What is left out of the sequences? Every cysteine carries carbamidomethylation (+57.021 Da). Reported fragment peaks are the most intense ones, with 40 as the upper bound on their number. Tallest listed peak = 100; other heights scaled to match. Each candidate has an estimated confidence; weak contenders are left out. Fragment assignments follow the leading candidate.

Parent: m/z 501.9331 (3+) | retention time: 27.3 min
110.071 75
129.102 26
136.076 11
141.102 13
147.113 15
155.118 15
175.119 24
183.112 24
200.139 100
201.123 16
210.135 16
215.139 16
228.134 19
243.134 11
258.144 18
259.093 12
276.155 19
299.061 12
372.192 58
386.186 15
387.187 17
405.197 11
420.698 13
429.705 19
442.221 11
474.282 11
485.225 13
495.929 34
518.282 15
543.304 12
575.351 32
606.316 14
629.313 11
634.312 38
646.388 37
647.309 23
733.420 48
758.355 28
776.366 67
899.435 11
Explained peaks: 175.119 (y1 +R), 575.351 (y5), 646.388 (y6 +A), 733.420 (y7 +S), 474.282 (b4), 634.312 (b5 +C), 386.186 (b6^2 +H), 429.705 (b7^2 +S), 420.698 (b7-H2O^2), 606.316 (a5), 495.929 (prec-H2O^3), 110.071 (immonium H)
Peptide call: VRFACHSASLTVR
Assignment confidence: 99%
Molecular formula: C64H106N22O18S
Error: -0.1 ppm
Cleavages seen: 6 of 12
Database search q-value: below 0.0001
Protein: Non-POU domain-containing octamer-binding protein (NONO, Q15233)
Residues: 141-153
Protein's organism: Homo sapiens

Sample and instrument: Sample from Homo sapiens. Sample conditions: treatment: untreated. Digestion of the proteins employed trypsin. Mass spectrometer Orbitrap Exploris 240, fragmentation HCD.